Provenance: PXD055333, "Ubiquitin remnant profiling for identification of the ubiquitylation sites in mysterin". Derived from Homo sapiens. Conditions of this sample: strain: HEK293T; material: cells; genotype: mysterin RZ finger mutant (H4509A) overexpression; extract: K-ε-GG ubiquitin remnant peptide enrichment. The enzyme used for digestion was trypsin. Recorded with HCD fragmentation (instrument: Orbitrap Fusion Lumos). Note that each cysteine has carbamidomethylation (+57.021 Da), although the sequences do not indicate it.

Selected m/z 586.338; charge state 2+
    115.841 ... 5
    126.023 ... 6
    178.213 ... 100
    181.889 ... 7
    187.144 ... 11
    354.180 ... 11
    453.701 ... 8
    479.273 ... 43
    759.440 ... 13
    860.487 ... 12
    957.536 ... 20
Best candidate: LTPTELK(+114.04)QK - 0.75 or LTPTELKQK(+114.04) - 0.15
Protein match: Bifunctional 3'-phosphoadenosine 5'-phosphosulfate synthase 1 (PAPSS1, O43252)
Neutral mass: 1170.661 Da
Fragment annotation, assuming the first: 759.440 y5; 860.487 y6; 957.536 y7; 479.273 y7^2+; 187.144 a2